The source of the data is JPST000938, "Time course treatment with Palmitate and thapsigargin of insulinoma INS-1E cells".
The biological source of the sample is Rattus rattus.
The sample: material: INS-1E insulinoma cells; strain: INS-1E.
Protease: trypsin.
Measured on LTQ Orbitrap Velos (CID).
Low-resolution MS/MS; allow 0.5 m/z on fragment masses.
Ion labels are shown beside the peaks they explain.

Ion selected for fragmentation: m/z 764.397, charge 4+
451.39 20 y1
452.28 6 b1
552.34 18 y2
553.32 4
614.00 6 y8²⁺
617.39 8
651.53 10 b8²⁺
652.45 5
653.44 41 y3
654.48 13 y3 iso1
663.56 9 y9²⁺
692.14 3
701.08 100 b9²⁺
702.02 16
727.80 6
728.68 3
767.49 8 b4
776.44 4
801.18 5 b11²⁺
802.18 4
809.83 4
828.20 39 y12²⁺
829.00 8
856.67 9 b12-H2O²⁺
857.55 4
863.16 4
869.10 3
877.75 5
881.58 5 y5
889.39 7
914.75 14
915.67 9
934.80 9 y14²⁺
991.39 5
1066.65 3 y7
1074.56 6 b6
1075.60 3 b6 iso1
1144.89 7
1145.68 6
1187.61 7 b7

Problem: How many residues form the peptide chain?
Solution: Length: 21 residues.

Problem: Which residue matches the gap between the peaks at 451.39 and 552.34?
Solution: For a gap of 100.95, the match is threonine (T), with residue mass 101.05.

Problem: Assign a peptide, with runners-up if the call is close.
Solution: [iTRAQ8plex]-M[Oxidation]TTLFC[Carbamidomethyl]INVLSEVC[Carbamidomethyl]GQDITTK[iTRAQ8plex]
Estimated probability: 0.99
Other candidates: -